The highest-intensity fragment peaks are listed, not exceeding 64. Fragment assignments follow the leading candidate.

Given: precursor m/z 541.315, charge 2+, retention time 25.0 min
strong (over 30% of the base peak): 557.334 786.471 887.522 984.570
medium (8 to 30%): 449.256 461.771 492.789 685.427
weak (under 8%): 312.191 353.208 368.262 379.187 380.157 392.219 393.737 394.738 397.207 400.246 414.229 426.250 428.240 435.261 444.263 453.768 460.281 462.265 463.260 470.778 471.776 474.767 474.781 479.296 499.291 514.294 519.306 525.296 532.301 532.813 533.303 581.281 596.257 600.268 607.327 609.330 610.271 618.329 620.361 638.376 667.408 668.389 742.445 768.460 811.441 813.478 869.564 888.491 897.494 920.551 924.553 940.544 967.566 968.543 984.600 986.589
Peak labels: 557.334 y5; 984.570 y9; 887.522 y8; 786.471 y7; 492.789 y9^2+; 685.427 y6; 460.281 y4; 525.296 b5; 768.460 y7-H2O; 435.261 y8-H2O^2+; 638.376 internal-PTTKPL; 397.207 b4; 393.737 y7^2+; 312.191 internal-PLT; 444.263 y8^2+
Possible sequences: {"PPTTKPLTAR": "confident"}
Elemental formula: C48H84N14O14
Monoisotopic mass: 1080.6291 Da
Cleavages seen: 6 of 9
Measured neutral mass: 1080.615 Da
Stretches of unproven order: L7-R10

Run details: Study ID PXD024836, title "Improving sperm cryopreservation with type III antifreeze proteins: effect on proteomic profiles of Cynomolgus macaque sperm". The enzyme used for digestion was trypsin. MS/MS acquired on timsTOF Pro.